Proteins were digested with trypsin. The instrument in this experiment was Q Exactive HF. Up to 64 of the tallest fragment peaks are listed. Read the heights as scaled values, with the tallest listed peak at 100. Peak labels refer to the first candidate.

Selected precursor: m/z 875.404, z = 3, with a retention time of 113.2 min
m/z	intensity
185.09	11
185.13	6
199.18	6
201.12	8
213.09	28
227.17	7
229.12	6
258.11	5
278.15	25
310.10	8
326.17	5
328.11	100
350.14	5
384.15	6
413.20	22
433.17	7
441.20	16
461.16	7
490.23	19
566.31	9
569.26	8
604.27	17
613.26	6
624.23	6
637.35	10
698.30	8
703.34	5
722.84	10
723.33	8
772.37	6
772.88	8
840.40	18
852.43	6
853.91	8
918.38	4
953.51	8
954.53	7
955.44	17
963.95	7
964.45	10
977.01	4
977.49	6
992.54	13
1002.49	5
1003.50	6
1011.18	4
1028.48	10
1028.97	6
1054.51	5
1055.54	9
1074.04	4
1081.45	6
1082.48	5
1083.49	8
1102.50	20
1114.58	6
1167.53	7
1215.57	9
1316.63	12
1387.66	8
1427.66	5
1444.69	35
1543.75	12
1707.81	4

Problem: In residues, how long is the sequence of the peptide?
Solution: It contains 23 residues.

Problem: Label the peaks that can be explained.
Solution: 185.09: a_2, 201.12: DI-CO internal, 213.09: b_2, 229.12: DI internal, 258.11: QE internal, 278.15: y_2, 310.10: b_3-H2O, 326.17: PDI internal, 328.11: b_3, 350.14: EGY internal, 384.15: GYY internal, 413.20: a_4, 441.20: b_4, 490.23: y_4, 569.26: b_5, 604.27: y_5, 698.30: b_6, 703.34: y_6, 722.84: y_13++, 772.37: y_14++, 772.88: y_14++ iso1, 840.40: y_7, 853.91: y_15++, 918.38: b_8, 955.44: y_8, 963.95: y_17++, 964.45: y_17++ iso1, 1028.48: y_18++, 1081.45: b_9, 1083.49: y_19-H2O++, 1102.50: y_9, 1215.57: y_10, 1316.63: y_11, 1387.66: y_12, 1427.66: y_13-NH3, 1444.69: y_13, 1543.75: y_14

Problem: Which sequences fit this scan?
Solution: DPDIQEGYYVGATIFDHVNPDMK
Estimated probability: 99%

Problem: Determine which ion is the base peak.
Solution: Peak m/z 328.11 -> b_3: the first 3 residues (DPD), charge 1+.

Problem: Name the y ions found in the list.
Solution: y2, y4, y5, y6, y7, y8, y9, y10, y11, y12, y13, y14, y15, y17 and y18.

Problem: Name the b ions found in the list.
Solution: b2, b3, b4, b5, b6, b8 and b9.

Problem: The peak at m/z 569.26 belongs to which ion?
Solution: The ion at m/z 569.26 is b_5, corresponding to the first 5 residues (DPDIQ), charge 1+.